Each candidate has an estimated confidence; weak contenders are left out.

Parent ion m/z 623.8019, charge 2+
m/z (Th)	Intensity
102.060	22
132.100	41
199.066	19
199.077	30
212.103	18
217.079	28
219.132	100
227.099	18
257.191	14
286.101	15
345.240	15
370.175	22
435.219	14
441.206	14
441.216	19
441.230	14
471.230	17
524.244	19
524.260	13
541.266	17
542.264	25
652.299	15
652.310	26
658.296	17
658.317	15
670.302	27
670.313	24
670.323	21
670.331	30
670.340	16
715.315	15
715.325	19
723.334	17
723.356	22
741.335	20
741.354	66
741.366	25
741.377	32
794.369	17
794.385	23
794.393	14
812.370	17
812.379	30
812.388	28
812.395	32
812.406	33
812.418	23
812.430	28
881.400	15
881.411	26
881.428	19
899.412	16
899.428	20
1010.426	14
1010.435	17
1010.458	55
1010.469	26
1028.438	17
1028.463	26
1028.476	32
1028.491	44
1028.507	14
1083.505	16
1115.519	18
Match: TPSGQAGAAASESL [firm]
Mods: none
Calculated monoisotopic mass: 1245.5837 Da
Explained intensity: 33%
Bonds covered: 7 of 13
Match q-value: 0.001
Taxon: Homo sapiens
Neutral mass: 1245.589 Da
Order not fixed by the main ion series: T1-A6, G7-A8
Fragment matches: 219.132 y2 | 741.354 b9 | 1010.458 b12-H2O | 132.100 y1 | 812.388 b10 | 652.310 b8-H2O | 881.411 b11-H2O | 1028.463 b12 | 542.264 b6 | 670.313 b8 | 794.385 b10-H2O | 899.428 b11 | 524.244 b6-H2O | 723.334 b9-H2O | 441.206 internal-PSGQA

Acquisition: Species of origin: Homo sapiens. Sample conditions: run type: fraction series; strain: IHW09090; material: HLA-homozygous B lymphoblastoid cells; medium: RPMI with 15% fetal bovine serum and sodium pyruvate; extract: HLA-DQ-bound peptides (SPVL3 antibody affinity eluate); fraction: RP-HPLC fraction 17. Measurement was carried out with no protease digestion. Spectra were acquired on TripleTOF 5600.